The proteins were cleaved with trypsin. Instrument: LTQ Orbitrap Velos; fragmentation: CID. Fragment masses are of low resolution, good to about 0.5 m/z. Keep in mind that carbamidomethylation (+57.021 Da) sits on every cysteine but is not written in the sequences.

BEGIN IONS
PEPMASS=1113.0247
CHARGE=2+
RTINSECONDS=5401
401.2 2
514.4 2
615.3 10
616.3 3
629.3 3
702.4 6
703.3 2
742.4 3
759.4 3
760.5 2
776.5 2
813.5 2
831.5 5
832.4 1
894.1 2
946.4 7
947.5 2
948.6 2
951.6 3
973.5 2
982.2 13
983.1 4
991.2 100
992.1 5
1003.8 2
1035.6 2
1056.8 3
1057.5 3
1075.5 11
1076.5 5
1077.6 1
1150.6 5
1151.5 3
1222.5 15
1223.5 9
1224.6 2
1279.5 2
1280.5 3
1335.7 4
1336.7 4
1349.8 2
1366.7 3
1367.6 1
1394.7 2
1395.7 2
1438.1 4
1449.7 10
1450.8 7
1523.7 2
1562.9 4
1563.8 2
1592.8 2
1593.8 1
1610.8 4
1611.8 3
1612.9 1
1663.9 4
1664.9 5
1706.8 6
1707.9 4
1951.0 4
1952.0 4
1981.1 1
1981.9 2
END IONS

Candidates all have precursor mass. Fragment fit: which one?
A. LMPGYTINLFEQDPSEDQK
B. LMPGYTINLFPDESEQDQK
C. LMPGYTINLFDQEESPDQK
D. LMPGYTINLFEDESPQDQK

LMPGYTINLFEDESPQDQK, listed as D. How many b and y ions match? 18 for A, 15 for B, 15 for C and 22 for D.

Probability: 99%
Fragment annotation: 615.3 y5 | 616.3 y5 13C | 702.4 y6 | 703.3 y6 13C | 759.4 b7-NH3 | 760.5 b7-NH3 13C | 776.5 b7 | 831.5 y7 | 832.4 y7 13C | 946.4 y8 | 947.5 y8 13C | 982.2 y17-H2O^2+ | 991.2 y17^2+ | 1056.8 y18^2+ | 1057.5 y9-H2O | 1075.5 y9 | 1076.5 y9 13C | 1150.6 b10 | 1151.5 b10 13C | 1222.5 y10 | 1223.5 y10 13C | 1335.7 y11 | 1336.7 y11 13C | 1366.7 a12 | 1449.7 y12 | 1450.8 y12 13C | 1562.9 y13 | 1563.8 y13 13C | 1592.8 b14-H2O | 1610.8 b14 | 1611.8 b14 13C | 1663.9 y14 | 1707.9 b15 | 1951.0 b17 | 1952.0 b17 13C